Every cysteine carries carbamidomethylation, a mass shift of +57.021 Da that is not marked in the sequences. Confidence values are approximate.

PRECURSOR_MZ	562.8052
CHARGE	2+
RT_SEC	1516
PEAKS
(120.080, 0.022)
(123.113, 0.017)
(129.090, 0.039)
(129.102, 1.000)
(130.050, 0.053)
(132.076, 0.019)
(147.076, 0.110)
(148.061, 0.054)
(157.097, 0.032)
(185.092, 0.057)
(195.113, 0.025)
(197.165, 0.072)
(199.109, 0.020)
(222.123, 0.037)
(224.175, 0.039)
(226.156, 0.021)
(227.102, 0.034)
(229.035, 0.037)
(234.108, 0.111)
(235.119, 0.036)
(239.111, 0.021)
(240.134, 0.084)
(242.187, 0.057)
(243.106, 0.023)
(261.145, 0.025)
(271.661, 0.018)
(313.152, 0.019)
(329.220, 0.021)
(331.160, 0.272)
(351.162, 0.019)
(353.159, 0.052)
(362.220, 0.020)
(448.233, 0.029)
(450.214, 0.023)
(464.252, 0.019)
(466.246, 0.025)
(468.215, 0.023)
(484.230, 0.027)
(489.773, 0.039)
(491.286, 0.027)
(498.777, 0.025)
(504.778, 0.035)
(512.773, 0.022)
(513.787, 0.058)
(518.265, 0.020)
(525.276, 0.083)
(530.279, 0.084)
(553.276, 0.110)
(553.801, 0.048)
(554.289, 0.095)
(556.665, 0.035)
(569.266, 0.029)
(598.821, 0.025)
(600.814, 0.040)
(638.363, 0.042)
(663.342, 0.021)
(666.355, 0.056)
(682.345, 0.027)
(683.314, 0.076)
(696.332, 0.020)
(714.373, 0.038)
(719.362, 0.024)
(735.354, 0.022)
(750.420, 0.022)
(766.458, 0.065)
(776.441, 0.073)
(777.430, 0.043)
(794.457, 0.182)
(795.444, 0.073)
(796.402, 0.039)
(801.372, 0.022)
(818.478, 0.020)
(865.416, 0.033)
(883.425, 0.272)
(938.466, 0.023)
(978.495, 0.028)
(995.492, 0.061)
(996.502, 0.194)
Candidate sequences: {"KLSINTHPSQ": "99%"}
Modified residues: none
Precursor error: -2.4 ppm
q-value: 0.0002
Protein match: Complement C3 (C3, P01024)
Observed mass: 1123.596 Da
Residues whose order the peaks leave open: none
Ions assigned:
- 331.160: y3
- 883.425: y8
- 996.502: y9
- 794.457: b7
- 234.108: y2
- 147.076: y1
- 554.289: precursor-NH3(2+)
- 683.314: y6
- 776.441: b7-H2O
- 766.458: a7
- 242.187: b2
- 130.050: y1-NH3
- 353.159: internal NTH
- 553.801: precursor-H2O(2+)
- 777.430: b7-NH3
- 796.402: y7
- 224.175: b2-H2O
- 489.773: b9(2+)
- 865.416: y8-H2O
- 569.266: y5
- 978.495: y9-H2O
- 468.215: y4
- 450.214: y4-H2O
- 329.220: b3
- 313.152: y3-H2O

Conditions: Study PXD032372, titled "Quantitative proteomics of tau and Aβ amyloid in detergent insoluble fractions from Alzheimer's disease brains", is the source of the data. The sample analysed here came from Homo sapiens. Enzyme used for proteolysis: Lys-N. These are HCD spectra acquired on Orbitrap Eclipse.